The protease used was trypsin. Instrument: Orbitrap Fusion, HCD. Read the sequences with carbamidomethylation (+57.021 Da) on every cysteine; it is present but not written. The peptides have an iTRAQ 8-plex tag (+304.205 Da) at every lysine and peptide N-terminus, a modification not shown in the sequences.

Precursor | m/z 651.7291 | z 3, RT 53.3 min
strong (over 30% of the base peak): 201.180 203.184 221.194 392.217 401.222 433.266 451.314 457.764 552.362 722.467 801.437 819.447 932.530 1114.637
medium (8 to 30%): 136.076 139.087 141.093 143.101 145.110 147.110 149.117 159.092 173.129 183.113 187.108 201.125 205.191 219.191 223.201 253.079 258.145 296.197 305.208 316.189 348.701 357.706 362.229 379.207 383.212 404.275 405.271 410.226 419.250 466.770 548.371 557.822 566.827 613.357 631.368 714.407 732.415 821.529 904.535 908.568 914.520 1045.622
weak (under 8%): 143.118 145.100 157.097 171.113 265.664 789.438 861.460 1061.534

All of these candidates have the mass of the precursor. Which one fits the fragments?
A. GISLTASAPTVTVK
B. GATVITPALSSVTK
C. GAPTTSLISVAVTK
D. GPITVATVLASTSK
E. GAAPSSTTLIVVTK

Candidate C. The b and y ions that match come to 2 for A, 4 for B, 12 for C, 2 for D and 4 for E.

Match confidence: 99%
What each peak is: 451.314 is y1, 552.362 is y2, 722.467 is y4, 821.529 is y5, 908.568 is y6, 362.229 is b1, 433.266 is b2, 631.368 is b4, 732.415 is b5, 819.447 is b6, 932.530 is b7, 1045.622 is b8, 613.357 is b4-H2O, 714.407 is b5-H2O, 801.437 is b6-H2O, 914.520 is b7-H2O, 1114.637 is b9-H2O, 405.271 is a2, 904.535 is a7, 143.118 is internal VA-CO, 171.113 is internal VA, 187.108 is internal SV, 258.145 is internal SVA